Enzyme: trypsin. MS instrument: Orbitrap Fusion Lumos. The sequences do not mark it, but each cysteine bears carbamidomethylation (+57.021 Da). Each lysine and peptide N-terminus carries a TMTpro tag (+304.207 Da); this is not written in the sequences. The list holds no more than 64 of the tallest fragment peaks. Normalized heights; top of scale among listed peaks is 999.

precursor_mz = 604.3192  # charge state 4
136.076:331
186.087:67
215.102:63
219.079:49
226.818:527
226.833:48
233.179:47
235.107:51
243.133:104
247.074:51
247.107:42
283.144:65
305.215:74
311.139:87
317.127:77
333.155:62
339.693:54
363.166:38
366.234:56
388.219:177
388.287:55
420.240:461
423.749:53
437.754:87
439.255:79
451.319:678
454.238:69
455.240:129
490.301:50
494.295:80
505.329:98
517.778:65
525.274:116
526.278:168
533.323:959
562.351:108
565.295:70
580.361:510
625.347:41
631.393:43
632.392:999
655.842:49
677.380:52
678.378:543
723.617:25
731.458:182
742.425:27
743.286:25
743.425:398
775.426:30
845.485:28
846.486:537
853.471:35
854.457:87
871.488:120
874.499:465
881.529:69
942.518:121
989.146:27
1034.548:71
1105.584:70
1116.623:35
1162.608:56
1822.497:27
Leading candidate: DLVVDMGQFYAQYEK
Assignment confidence: 99%
PTMs: only the fixed ones
Elemental formula: C98[13C]14H170N20[15N]4O32S
Share of listed intensity explained: 65%
Bonds covered: 13 of 14
Peak assignments: y_1 = 451.319 | y_2 = 580.361 | y_3 = 743.425 | y_4 = 871.488 | y_5 = 942.518 | y_6 = 1105.584 | b_1 = 420.240 | b_2 = 533.323 | b_3 = 632.392 | b_4 = 731.458 | b_5 = 846.486 | b_7 = 1034.548 | b_8 = 1162.608 | y_2-H2O = 562.351 | y_4-H2O = 853.471 | y_4-NH3 = 854.457 | a_2 = 505.329 | int(GQ) = 186.087 | int(VD) = 215.102 | int(DM-CO) = 219.079 | int(YA) = 235.107 | int(DM) = 247.074 | int(FY-CO) = 283.144 | int(FY) = 311.139 | int(MGQ) = 317.127 | int(GQF) = 333.155 | int(YAQ) = 363.166 | imm Y = 136.076 | cleaved tag = 305.215